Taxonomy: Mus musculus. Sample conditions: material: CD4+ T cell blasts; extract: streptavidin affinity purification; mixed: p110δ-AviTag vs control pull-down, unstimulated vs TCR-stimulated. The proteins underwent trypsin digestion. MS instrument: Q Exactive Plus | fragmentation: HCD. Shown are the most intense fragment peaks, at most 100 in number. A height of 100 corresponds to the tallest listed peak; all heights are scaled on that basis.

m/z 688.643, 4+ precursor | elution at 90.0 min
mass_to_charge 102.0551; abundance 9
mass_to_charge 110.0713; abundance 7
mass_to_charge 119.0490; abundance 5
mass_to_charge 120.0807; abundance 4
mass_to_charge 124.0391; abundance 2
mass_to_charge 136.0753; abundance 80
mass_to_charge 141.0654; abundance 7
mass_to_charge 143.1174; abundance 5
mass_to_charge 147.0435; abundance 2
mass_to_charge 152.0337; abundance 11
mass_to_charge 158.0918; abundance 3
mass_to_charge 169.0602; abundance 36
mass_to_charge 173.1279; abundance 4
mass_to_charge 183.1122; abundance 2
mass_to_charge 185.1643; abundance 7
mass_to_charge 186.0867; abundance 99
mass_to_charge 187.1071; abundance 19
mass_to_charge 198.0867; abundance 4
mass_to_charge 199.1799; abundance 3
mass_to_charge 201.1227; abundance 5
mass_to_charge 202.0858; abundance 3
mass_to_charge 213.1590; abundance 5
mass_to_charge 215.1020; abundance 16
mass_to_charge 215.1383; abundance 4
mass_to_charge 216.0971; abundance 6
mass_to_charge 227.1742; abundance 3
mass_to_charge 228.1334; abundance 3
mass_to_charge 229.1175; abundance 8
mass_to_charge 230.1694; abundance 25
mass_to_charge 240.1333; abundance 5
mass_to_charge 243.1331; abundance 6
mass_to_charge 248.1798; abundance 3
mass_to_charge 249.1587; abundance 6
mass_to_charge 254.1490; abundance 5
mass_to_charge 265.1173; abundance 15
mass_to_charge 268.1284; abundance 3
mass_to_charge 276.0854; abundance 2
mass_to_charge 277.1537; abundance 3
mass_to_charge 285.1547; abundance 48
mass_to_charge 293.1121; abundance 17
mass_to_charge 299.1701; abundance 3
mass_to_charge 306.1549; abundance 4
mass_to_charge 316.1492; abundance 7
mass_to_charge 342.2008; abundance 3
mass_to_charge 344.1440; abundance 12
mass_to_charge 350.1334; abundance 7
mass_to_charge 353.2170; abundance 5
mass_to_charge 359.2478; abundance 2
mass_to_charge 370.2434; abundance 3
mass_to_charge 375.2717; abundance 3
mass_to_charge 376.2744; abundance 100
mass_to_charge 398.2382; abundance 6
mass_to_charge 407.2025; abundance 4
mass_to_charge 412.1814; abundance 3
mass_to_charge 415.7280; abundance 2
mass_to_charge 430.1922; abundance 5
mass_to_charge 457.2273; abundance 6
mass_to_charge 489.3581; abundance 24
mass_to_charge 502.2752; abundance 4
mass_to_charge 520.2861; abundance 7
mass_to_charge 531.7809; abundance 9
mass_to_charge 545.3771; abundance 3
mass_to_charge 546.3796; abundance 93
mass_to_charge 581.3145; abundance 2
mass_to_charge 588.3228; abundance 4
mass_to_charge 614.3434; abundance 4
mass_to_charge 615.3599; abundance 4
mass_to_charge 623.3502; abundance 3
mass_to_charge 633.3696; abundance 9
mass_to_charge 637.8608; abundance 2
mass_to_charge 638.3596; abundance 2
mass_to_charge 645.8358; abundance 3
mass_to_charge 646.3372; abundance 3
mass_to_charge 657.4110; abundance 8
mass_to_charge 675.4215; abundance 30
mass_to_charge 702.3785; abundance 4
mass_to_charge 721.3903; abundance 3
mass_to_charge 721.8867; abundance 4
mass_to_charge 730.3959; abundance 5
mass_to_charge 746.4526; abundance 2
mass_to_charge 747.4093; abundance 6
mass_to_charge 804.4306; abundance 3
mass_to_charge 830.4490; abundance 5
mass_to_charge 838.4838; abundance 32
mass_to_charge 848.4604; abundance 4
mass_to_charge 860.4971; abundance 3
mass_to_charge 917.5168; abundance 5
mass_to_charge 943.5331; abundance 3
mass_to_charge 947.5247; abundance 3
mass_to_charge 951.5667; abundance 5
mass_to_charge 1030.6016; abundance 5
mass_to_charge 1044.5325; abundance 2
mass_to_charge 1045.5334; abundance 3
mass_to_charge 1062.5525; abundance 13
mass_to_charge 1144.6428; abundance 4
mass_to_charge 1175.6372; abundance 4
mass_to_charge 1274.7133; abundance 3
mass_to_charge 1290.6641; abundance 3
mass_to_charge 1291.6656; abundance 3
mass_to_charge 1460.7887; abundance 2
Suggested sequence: GQVLPAHTLLNTVDVELIYEGIK[+229.1629]
Est. probability: 99%
Elemental formula: C123[13C]4H208N29[15N]O37
Calculated monoisotopic mass: 2750.5421 Da
Explained intensity: 84%
Cleavages seen: 15 of 22
From protein: Acetyl-CoA carboxylase 1 (Acaca, Q5SWU9)
Residues: 657-679
Residues whose order the peaks leave open: G1-Q2, P5-T8, V13-D14, V15-L17
Fragment assignments: Imm-E 102.0551, Imm-H 110.0713, Imm-Y 136.0753, a2 158.0918, b2-NH3 169.0602, TV-CO internal 173.1279, TV-H2O internal 183.1122, VL-CO internal 185.1643, b2 186.0867, VD-CO internal 187.1071, NT-H2O internal 198.0867, LL-CO internal 199.1799, TV internal 201.1227, VL internal 213.1590, VD internal 215.1020, TL internal 215.1383, NT internal 216.0971, LL internal 227.1742, QV internal 228.1334, VE internal 229.1175, intact tag 230.1694, EL internal 243.1331, IY-CO internal 249.1587, YE-CO internal 265.1173, b3-NH3 268.1284, IY internal 277.1537, b3 285.1547, YE internal 293.1121, PAH internal 306.1549, TVD internal 316.1492, VEL internal 342.2008, DVE internal 344.1440, YEG internal 350.1334, y1-NH3 359.2478, a4 370.2434, y1 376.2744, b4 398.2382, PAHT internal 407.2025, NTVD internal 430.1922, DVEL internal 457.2273, y2 489.3581, PAHTL internal 520.2861, y3 546.3796, b12-H2O²⁺ 614.3434, b12²⁺ 623.3502, PAHTLL internal 633.3696, y4-H2O 657.4110, y4 675.4215, b14-H2O²⁺ 721.3903, b14-NH3²⁺ 721.8867, b14²⁺ 730.3959, b8 804.4306, y5 838.4838, b9 917.5168, y6 951.5667, b10 1030.6016, b11 1144.6428